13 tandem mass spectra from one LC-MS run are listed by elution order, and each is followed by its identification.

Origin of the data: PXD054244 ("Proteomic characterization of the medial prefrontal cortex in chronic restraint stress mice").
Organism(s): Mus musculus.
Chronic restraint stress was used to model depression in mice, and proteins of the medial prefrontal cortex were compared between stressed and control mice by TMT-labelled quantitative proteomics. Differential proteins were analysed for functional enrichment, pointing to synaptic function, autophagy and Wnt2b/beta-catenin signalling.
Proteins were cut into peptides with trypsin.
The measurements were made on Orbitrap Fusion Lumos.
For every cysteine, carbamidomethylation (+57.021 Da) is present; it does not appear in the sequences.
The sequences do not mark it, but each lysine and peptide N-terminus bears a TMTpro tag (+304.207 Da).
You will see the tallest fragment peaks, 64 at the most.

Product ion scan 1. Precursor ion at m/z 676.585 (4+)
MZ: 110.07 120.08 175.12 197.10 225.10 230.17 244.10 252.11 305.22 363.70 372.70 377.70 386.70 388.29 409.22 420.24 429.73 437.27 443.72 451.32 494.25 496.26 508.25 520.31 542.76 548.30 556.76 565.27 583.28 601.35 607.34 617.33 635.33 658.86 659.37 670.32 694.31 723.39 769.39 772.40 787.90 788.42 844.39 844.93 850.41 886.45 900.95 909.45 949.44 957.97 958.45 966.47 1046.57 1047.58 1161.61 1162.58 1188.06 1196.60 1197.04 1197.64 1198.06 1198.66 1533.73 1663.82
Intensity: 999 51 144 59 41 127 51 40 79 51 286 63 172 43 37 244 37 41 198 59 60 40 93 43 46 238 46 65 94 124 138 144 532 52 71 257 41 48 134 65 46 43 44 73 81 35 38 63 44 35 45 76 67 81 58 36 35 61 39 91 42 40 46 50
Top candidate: DQSHNENEEDKVSSSSFR
Conf.: 0.99
Assigned peaks: [(110.07, "immonium H"), (635.33, "b3"), (670.32, "y6"), (420.24, "b1"), (548.30, "b2"), (443.72, "b5(2+)"), (386.70, "b4(2+)"), (175.12, "y1"), (617.33, "b3-H2O"), (607.34, "a3"), (769.39, "y7"), (601.35, "y8(2+)"), (583.28, "y5"), (508.25, "b6(2+)"), (305.22, "intact tag"), (966.47, "y14(2+)"), (844.93, "y12(2+)"), (772.40, "b4"), (565.27, "b7(2+)"), (909.45, "y13(2+)"), (377.70, "b4-H2O(2+)"), (197.10, "internal SH-CO"), (658.86, "y9(2+)"), (244.10, "internal NE"), (120.08, "immonium F"), (723.39, "y10(2+)"), (556.76, "b7-NH3(2+)"), (787.90, "y11(2+)"), (520.31, "a2"), (694.31, "b9(2+)"), (225.10, "internal SH"), (252.11, "internal HN"), (496.26, "y4"), (409.22, "y3")]

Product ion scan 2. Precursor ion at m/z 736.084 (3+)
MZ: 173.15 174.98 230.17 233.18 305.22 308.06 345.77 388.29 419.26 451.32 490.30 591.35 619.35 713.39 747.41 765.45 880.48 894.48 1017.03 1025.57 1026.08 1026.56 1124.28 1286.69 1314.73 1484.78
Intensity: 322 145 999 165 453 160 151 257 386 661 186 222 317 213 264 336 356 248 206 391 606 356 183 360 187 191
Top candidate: NAEQFKDQADK
Conf.: 0.99
Assigned peaks: [(451.32, "y1"), (305.22, "intact tag"), (419.26, "b1"), (880.48, "y5"), (765.45, "y4"), (619.35, "b3"), (747.41, "b4"), (894.48, "b5"), (591.35, "a3"), (490.30, "b2")]

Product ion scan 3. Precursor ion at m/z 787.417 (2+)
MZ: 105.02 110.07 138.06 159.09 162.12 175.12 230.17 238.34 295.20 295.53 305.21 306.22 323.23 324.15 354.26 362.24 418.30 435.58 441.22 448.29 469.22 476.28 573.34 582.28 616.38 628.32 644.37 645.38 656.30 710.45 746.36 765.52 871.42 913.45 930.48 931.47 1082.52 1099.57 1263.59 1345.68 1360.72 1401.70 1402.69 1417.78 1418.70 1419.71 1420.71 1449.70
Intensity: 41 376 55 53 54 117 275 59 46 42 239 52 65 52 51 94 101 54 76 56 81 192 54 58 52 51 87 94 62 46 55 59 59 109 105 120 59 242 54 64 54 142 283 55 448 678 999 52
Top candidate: GNPAPSFHWTR
Conf.: 0.98
Assigned peaks: [(110.07, "immonium H"), (476.28, "b2"), (175.12, "y1"), (913.45, "y7-NH3"), (930.48, "y7"), (362.24, "b1"), (644.37, "b4"), (582.28, "y4-NH3"), (448.29, "a2"), (573.34, "b3"), (159.09, "immonium W"), (616.38, "a4")]

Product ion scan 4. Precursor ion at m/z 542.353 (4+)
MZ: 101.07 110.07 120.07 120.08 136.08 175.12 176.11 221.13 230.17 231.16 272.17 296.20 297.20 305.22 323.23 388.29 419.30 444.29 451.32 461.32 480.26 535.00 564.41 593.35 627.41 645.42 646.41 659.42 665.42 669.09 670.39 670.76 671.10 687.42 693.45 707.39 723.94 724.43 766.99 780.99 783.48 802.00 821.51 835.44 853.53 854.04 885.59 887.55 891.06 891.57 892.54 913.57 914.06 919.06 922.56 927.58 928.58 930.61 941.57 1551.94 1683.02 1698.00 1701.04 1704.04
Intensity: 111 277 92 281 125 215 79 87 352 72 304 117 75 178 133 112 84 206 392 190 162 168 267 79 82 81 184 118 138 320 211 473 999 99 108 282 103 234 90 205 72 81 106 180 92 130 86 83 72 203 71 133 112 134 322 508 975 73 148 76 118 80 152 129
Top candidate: RPEILKQEIK
Conf.: 0.99
Assigned peaks: [(451.32, "y1"), (564.41, "y2"), (670.39, "b3-NH3"), (461.32, "b1"), (305.22, "intact tag"), (535.00, "b8(3+)"), (913.57, "b5"), (659.42, "a3"), (101.07, "immonium Q"), (693.45, "y3"), (821.51, "y4"), (687.42, "b3"), (853.53, "y9(2+)"), (885.59, "a5"), (627.41, "y5(2+)"), (802.00, "b8(2+)"), (783.48, "b4-NH3"), (231.16, "b1(2+)")]

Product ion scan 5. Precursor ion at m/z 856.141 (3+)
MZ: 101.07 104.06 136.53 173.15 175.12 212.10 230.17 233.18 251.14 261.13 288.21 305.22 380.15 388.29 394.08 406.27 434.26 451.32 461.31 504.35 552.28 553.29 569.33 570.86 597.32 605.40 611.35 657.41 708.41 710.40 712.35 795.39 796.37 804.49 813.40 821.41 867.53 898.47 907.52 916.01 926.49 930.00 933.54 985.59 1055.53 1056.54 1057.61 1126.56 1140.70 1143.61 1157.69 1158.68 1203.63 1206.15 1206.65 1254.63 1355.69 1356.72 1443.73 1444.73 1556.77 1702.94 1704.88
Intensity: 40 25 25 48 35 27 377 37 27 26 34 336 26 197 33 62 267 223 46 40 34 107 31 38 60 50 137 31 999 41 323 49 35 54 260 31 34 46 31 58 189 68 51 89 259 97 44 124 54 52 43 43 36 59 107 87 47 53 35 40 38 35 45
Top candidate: EYDTLEAQTAKPCK
Conf.: 0.99
Assigned peaks: [(708.41, "y3"), (305.22, "intact tag"), (712.35, "b3"), (434.26, "b1"), (813.40, "b4"), (1055.53, "b6"), (451.32, "y1"), (926.49, "b5"), (611.35, "y2"), (1126.56, "b7"), (1254.63, "b8"), (930.00, "b11(2+)"), (406.27, "a1"), (597.32, "b2"), (1140.70, "y4"), (605.40, "internal TAK"), (795.39, "b4-H2O"), (1355.69, "b9"), (504.35, "internal AK"), (101.07, "immonium Q"), (570.86, "y4(2+)"), (569.33, "a2"), (380.15, "internal YDT")]

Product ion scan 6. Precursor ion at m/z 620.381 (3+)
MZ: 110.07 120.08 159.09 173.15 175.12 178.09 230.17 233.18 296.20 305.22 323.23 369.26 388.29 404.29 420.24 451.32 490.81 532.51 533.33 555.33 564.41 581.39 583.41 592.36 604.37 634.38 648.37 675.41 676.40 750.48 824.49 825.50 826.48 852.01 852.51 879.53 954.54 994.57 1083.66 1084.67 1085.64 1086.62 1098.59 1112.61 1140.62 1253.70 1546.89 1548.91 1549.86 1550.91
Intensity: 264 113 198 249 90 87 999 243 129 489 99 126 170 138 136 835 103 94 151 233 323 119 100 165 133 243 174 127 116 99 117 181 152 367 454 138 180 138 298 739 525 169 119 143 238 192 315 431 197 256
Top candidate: KQDEWIK
Conf.: 0.99
Assigned peaks: [(451.32, "y1"), (305.22, "intact tag"), (564.41, "y2"), (555.33, "b4(2+)"), (159.09, "immonium W"), (648.37, "b5(2+)"), (994.57, "y5"), (879.53, "y4"), (369.26, "b1(2+)"), (490.81, "b3(2+)"), (750.48, "y3")]

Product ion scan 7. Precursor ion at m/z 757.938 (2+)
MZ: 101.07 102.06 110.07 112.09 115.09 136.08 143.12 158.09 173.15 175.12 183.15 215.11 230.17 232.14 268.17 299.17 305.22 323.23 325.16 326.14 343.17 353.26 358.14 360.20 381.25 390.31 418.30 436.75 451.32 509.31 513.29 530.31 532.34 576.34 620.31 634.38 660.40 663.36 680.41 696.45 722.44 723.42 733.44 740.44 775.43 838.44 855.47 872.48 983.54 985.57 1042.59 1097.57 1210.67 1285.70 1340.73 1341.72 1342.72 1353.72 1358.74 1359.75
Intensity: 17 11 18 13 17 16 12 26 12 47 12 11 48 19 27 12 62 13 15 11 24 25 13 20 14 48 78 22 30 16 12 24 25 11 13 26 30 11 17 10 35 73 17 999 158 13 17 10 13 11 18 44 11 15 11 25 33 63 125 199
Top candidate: INQDPLGIQGR
Conf.: 0.99
Assigned peaks: [(740.44, "y7"), (775.43, "b4"), (418.30, "b1"), (723.42, "y7-NH3"), (305.22, "intact tag"), (390.31, "a1"), (175.12, "y1"), (1097.57, "y10"), (660.40, "b3"), (268.17, "internal PLG"), (158.09, "y1-NH3"), (532.34, "b2"), (530.31, "y5"), (343.17, "y3-NH3"), (360.20, "y3"), (232.14, "y2"), (1042.59, "b7"), (101.07, "immonium Q"), (855.47, "y8"), (509.31, "internal PLGIQ"), (381.25, "internal PLGI"), (983.54, "y9"), (838.44, "y8-NH3"), (112.09, "immonium R-NH3"), (358.14, "internal NQD"), (513.29, "y5-NH3"), (299.17, "internal GIQ"), (985.57, "b6"), (215.11, "y2-NH3"), (872.48, "b5")]

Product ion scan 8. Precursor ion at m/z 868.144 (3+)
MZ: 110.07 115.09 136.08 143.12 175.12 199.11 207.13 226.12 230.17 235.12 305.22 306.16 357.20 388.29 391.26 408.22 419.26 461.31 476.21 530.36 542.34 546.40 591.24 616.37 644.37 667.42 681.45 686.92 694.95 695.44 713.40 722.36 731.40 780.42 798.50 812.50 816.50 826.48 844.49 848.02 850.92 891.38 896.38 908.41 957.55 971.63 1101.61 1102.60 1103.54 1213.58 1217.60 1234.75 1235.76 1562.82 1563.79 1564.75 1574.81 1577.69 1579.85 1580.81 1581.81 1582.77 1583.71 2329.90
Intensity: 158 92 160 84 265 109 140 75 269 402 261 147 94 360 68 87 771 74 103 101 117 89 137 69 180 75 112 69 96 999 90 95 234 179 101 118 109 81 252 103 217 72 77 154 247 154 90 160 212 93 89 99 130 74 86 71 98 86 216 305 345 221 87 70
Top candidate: NPQSILKPHAPTYNDEGL
Conf.: 0.90
Assigned peaks: [(695.44, "b7(2+)"), (419.26, "b1"), (305.22, "intact tag"), (844.49, "b5"), (957.55, "b6"), (731.40, "b4"), (644.37, "b3"), (136.08, "immonium Y"), (110.07, "immonium H"), (971.63, "internal PQSILK"), (908.41, "y8"), (306.16, "internal PHA"), (591.24, "internal PTYND"), (812.50, "b9(2+)"), (848.02, "b10(2+)"), (476.21, "internal PTYN"), (713.40, "b4-H2O"), (826.48, "b5-H2O"), (667.42, "internal KPH"), (891.38, "y8-NH3"), (616.37, "a3"), (686.92, "b7-NH3(2+)"), (391.26, "a1")]

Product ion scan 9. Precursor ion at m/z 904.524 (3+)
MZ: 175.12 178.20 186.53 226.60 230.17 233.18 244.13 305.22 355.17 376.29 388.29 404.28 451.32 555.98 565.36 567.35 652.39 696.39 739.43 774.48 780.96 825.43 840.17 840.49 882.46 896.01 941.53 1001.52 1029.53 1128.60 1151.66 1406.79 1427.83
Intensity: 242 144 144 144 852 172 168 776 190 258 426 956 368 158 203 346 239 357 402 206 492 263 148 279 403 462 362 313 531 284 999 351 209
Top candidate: VYEEGFVKPLTTSSNK
Conf.: 0.99
Assigned peaks: [(1151.66, "y8"), (404.28, "b1"), (305.22, "intact tag"), (1029.53, "b6"), (780.96, "b8(2+)"), (882.46, "b5"), (739.43, "y4"), (451.32, "y1"), (941.53, "y6"), (696.39, "b3"), (567.35, "b2"), (1128.60, "b7"), (840.49, "y5"), (825.43, "b4"), (376.29, "a1"), (652.39, "y3"), (565.36, "y2")]

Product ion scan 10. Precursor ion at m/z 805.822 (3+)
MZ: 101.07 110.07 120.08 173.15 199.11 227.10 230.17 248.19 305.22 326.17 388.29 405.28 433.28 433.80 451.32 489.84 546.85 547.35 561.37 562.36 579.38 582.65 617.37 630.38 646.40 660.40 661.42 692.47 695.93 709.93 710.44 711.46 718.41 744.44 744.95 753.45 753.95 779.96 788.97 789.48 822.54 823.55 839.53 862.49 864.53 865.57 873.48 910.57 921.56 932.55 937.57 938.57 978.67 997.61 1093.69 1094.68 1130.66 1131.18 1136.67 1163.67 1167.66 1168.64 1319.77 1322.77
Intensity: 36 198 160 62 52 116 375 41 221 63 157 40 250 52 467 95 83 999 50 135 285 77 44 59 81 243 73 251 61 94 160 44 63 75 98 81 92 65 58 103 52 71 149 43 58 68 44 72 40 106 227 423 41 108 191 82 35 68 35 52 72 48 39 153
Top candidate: QKIDPEVSAFLQK
Conf.: 0.99
Assigned peaks: [(547.35, "b4(2+)"), (451.32, "y1"), (579.38, "y2"), (692.47, "y3"), (433.28, "b2(2+)"), (660.40, "b6(2+)"), (305.22, "intact tag"), (1093.69, "b4"), (710.44, "b7(2+) M+1"), (120.08, "immonium F"), (1322.77, "y9"), (839.53, "y4"), (562.36, "y2-NH3"), (227.10, "internal PE"), (997.61, "y6"), (789.48, "b9(2+) M+1"), (744.95, "b8-H2O(2+) M+1"), (489.84, "b3(2+)"), (709.93, "b7(2+)"), (753.95, "b8(2+) M+1"), (753.45, "b8(2+)"), (744.44, "b8-H2O(2+)"), (661.42, "internal KID"), (910.57, "y5"), (865.57, "b2"), (779.96, "b9-H2O(2+)"), (326.17, "internal IDP"), (788.97, "b9(2+)"), (199.11, "internal PE-CO"), (561.37, "y2-H2O"), (862.49, "b10(2+)"), (978.67, "b3"), (405.28, "a1"), (1319.77, "b6"), (101.07, "immonium Q")]

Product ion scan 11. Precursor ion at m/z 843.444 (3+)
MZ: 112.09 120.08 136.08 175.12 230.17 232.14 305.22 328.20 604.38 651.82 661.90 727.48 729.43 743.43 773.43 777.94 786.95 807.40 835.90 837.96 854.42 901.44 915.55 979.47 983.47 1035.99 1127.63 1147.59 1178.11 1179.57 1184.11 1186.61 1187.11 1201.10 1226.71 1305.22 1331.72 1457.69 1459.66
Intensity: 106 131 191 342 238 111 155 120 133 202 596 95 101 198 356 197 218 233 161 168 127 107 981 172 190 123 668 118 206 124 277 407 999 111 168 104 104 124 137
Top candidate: TSMTEEYRVPDGMVGLIIGR
Conf.: 0.99
Assigned peaks: [(915.55, "y9"), (1127.63, "y11"), (773.43, "y14(2+)"), (175.12, "y1"), (807.40, "b11(2+)"), (651.82, "b8(2+)"), (136.08, "immonium Y"), (983.47, "b6"), (979.47, "b15(2+)"), (837.96, "y15(2+)"), (1226.71, "y12"), (835.90, "b12(2+)"), (305.22, "intact tag"), (854.42, "b5"), (328.20, "y3-NH3"), (232.14, "y2"), (901.44, "b13(2+)"), (112.09, "immonium R-NH3"), (727.48, "y7")]

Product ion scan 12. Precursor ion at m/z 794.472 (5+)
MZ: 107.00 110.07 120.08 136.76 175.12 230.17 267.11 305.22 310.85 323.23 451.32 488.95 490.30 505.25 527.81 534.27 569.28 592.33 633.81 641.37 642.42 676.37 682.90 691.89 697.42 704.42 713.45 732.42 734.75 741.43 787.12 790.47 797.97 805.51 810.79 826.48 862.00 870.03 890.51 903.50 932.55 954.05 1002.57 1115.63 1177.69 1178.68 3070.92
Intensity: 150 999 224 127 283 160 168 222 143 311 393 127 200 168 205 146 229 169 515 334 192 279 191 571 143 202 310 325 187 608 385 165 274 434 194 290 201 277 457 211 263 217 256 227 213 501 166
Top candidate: SKDDQVTVIGAGVTLHEALAAAESLKK
Conf.: 0.99
Assigned peaks: [(110.07, "immonium H"), (741.43, "b8(2+)"), (691.89, "b7(2+)"), (1178.68, "y18-H2O(2+)"), (890.51, "b12(2+)"), (805.51, "y10(2+)"), (451.32, "y1"), (787.12, "b17(3+)"), (641.37, "b6(2+)"), (732.42, "b8-H2O(2+)"), (713.45, "y8(2+)"), (826.48, "b10(2+)"), (870.03, "y11(2+)"), (797.97, "b9(2+)"), (1115.63, "b16(2+)"), (305.22, "intact tag"), (527.81, "b4(2+)"), (862.00, "b11(2+)"), (810.79, "b18(3+)"), (642.42, "y6(2+)"), (682.90, "b7-H2O(2+)"), (267.11, "internal HE"), (697.42, "y14(3+)")]

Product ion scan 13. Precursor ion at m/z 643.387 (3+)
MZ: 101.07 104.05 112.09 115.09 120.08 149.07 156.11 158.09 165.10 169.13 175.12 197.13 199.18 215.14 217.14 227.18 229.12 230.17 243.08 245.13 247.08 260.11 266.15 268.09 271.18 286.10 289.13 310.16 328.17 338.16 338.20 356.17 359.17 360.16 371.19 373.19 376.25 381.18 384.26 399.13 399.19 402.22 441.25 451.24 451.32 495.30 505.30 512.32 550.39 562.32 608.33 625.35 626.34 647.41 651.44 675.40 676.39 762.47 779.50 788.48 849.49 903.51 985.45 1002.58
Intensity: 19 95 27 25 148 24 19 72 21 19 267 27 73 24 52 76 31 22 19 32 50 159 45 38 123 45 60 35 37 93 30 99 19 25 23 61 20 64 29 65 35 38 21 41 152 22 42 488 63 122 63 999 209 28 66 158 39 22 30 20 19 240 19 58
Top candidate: AEGILDVFQTVK
Conf.: 0.99
Assigned peaks: [(903.51, "b6"), (675.40, "b4"), (451.32, "y1"), (120.08, "immonium F"), (562.32, "b3"), (651.44, "y3"), (550.39, "y2"), (1002.58, "b7"), (505.30, "b2"), (779.50, "y4"), (647.41, "a4"), (762.47, "y4-NH3"), (376.25, "b1"), (788.48, "b5"), (101.07, "immonium Q")]